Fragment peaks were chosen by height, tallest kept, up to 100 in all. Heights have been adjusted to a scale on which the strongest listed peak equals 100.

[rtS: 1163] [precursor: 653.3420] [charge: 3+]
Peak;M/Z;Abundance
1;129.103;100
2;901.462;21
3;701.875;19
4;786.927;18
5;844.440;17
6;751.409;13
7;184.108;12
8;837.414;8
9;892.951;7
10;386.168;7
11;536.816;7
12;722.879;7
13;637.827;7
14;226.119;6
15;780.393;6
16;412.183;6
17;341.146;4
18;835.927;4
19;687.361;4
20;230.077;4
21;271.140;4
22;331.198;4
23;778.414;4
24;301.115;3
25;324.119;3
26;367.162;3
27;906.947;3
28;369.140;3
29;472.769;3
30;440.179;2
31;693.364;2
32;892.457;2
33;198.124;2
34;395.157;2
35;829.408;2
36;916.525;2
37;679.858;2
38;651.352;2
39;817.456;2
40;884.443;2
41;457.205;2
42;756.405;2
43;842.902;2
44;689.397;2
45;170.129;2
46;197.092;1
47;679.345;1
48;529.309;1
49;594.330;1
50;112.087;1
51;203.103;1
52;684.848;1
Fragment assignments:
y3 +PSK	331.198
y6 +TTR	689.397
y7 +Q	817.456
y8 +V	916.525
y9^2 +R	536.816
y10^2 +D	594.330
y11^2 +N	651.352
y12^2 +T	701.875
y13^2 +V	751.409
y14^2 +A	786.927
y15^2 +D	844.440
y16^2 +N	901.462
b2 +(+57.02)-VN	271.140
b3 +D	386.168
b4 +A	457.205
y12-17^2	693.364
y14-17^2	778.414
y15-17^2	835.927
y16-18^2	892.457
y16-17^2	892.951
b3-17	369.140
b4-17	440.179
a1	129.103
internal-TT	203.103
internal-ND	230.077
internal-NDA	301.115
imm(R-17)	112.087
Top candidate: (+57.02)-VNDAVTNDRVQTTRPSK
Confidence: 0.85
Modified residues: carbamidomethylation on the N-terminus | Precursor error: +3.3 ppm | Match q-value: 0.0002 | Order taken from the database: T12-R14, P15-K17

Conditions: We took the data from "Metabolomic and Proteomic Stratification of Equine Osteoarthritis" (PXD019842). Sample organism: Equus caballus. Conditions of this sample: material: synovial fluid; extract: native (no depletion). Protease for the digest: trypsin. Analysis was carried out on Q Exactive.